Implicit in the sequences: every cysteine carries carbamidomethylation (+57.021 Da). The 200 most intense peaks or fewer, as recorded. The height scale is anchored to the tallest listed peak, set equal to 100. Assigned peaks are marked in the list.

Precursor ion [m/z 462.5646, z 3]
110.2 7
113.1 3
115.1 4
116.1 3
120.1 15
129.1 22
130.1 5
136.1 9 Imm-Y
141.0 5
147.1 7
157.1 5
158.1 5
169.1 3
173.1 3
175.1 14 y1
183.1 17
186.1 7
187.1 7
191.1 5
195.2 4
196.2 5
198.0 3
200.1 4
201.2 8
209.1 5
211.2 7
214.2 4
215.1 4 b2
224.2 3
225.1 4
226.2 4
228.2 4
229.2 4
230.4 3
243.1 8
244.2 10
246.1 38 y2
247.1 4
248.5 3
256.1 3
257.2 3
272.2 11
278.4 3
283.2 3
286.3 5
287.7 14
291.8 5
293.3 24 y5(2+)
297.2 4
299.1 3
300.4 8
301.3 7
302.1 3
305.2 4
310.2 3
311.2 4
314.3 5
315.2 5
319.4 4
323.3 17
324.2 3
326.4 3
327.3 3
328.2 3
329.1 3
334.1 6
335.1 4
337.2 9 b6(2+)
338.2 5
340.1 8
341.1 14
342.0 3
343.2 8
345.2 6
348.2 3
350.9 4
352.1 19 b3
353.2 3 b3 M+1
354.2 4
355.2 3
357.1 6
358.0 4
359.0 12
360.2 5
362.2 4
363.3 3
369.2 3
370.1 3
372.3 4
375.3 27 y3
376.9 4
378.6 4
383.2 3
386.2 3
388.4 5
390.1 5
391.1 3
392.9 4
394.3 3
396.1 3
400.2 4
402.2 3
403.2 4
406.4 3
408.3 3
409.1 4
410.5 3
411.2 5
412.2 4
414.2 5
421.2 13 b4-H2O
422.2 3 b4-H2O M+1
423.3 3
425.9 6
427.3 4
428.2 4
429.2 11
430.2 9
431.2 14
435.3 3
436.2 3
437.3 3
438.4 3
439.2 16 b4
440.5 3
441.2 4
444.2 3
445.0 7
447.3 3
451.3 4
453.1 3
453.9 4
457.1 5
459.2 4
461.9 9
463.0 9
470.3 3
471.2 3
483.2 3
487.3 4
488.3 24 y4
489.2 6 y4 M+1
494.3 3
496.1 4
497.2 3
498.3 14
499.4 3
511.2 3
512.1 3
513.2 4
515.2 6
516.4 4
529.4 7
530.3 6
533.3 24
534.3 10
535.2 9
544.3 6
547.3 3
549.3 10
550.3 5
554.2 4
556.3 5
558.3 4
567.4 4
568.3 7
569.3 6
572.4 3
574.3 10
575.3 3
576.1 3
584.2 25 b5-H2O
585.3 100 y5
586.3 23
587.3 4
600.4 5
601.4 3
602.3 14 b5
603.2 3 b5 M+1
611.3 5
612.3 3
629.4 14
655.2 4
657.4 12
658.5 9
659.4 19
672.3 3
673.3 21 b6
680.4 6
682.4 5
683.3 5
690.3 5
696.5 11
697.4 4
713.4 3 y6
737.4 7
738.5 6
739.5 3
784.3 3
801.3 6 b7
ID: DVHSYAQPLEAR
Match probability: 99%
Molecular formula: C60H92N18O20; Theoretical neutral mass: 1384.6735 Da; Bonds covered: 10 of 11; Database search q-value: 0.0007; Residues whose order the peaks leave open: D1-V2

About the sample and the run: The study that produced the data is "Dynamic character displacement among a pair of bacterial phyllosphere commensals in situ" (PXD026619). The study's record names Rhizobium sp. Leaf68 and Sphingomonas sp. Leaf257. Digestion: trypsin. MS2 spectra: HCD, acquired on Orbitrap Fusion. Fragment m/z values are accurate only to about 0.5.